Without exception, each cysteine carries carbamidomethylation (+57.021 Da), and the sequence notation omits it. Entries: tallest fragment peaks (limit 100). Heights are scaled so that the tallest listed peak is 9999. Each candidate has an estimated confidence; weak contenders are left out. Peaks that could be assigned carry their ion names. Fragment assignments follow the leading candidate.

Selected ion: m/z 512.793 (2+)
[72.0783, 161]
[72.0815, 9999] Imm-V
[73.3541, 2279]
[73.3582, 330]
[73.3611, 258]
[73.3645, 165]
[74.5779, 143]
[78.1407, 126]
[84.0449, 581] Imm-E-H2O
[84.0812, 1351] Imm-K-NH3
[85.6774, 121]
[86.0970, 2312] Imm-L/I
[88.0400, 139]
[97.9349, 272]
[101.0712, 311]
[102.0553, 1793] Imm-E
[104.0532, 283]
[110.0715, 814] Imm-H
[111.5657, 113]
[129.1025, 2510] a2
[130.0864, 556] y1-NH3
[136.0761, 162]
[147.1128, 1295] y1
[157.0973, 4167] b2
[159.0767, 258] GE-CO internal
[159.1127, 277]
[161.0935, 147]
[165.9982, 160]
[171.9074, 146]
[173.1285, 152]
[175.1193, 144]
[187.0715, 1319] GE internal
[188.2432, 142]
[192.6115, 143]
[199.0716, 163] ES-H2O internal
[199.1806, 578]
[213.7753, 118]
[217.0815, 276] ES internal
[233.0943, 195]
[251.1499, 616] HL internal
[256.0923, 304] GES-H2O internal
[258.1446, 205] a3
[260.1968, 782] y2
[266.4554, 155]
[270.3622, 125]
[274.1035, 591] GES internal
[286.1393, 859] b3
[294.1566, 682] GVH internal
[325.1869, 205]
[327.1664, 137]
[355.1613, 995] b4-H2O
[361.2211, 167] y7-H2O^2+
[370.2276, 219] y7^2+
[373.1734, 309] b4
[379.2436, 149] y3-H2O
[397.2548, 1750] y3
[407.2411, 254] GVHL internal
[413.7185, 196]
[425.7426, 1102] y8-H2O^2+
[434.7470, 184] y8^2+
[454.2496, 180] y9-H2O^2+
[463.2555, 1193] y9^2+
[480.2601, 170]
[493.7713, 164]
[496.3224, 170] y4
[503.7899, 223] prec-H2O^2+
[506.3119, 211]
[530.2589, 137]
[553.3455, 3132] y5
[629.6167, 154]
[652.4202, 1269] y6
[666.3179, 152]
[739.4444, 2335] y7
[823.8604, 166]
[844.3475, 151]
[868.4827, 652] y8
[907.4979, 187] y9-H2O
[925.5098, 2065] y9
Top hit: VGESVGVHLK, probability 99%
PTMs: none; Matched intensity: 84%; Bond coverage: 9 of 9; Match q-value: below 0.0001; Protein's organism: Nematostella vectensis; Precursor neutral mass: 1023.571 Da; Residues the ladder does not order: none

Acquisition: Species sampled: Nematostella vectensis. The digestion used trypsin. Instrument = Q Exactive; fragmentation = HCD.